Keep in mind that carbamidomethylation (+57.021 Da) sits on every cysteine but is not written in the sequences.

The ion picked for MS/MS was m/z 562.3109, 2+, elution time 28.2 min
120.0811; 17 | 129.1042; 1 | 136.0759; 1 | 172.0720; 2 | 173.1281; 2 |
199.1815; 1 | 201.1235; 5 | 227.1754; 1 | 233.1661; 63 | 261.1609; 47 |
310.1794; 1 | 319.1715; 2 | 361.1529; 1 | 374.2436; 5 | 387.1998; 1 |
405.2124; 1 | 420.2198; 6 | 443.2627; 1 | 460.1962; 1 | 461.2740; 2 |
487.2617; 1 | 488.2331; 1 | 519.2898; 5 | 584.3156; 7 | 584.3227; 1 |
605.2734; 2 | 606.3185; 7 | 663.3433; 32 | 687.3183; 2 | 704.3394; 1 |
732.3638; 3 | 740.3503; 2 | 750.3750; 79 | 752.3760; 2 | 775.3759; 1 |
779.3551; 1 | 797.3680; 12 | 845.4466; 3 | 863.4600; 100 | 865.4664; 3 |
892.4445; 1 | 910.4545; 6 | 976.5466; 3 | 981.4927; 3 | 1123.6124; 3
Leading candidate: FIISGSVTSGR
Assignment confidence: 99%
Modifications: none | Formula: C49H82N14O16 | Error: +3.5 ppm | Share of listed intensity explained: 87% | Backbone bonds with an ion: 8 of 10 | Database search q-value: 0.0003 | Protein match: 17 kDa phloem lectin Lec17-3 (E5676_scaffold313G00610, A0A5A7TVN7) | Protein positions: 65-75 | Neutral mass: 1122.607 Da | Residues whose order the peaks leave open: S9-R11
Fragment annotation:
319.1715 y(3)
420.2198 y(4)
519.2898 y(5)
606.3185 y(6)
663.3433 y(7)
750.3750 y(8)
863.4600 y(9)
976.5466 y(10)
261.1609 b(2)
374.2436 b(3)
461.2740 b(4)
732.3638 y(8)-H2O
845.4466 y(9)-H2O
443.2627 b(4)-H2O
233.1661 a(2)
1123.6124 p
173.1281 internal IS-CO
199.1815 internal II-CO
201.1235 internal IS
227.1754 internal II
120.0811 imm(F)

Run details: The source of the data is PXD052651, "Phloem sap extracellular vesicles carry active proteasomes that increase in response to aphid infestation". Sample: Cucumis melo var. momordica. Sample conditions: material: phloem sap extracellular vesicles. Proteolysis was carried out with trypsin. Source instrument: TripleTOF 5600.